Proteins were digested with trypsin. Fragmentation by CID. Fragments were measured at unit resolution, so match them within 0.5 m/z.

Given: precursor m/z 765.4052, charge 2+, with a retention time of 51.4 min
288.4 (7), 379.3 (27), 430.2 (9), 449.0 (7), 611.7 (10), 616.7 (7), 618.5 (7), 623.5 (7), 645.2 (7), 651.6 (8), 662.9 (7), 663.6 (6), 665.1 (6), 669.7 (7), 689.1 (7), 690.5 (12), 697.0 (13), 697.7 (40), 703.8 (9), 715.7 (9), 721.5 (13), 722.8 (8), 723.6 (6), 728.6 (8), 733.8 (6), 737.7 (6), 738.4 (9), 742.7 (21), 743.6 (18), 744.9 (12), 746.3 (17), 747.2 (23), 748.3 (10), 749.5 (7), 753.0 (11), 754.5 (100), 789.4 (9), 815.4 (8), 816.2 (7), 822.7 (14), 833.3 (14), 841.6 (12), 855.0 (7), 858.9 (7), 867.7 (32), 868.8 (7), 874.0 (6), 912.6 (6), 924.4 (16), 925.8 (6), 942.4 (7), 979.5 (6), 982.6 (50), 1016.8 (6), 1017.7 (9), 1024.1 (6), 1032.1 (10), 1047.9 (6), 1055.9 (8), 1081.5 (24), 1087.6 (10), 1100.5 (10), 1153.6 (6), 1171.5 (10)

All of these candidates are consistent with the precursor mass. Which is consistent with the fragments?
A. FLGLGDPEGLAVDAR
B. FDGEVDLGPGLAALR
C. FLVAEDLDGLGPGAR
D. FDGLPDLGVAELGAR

B. Matched b and y ion counts: 0 for A, 12 for B, 2 for C and 4 for D.

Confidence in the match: confident
Peak annotations:
- 288.4: y2
- 430.2: y4
- 449.0: b4
- 645.2: b6-H2O
- 697.7: y7
- 754.5: y8
- 815.4: b8-H2O
- 833.3: b8
- 867.7: y9
- 868.8: y9 isotope
- 982.6: y10
- 1081.5: y11
- 1100.5: b11
- 1153.6: b12-H2O
- 1171.5: b12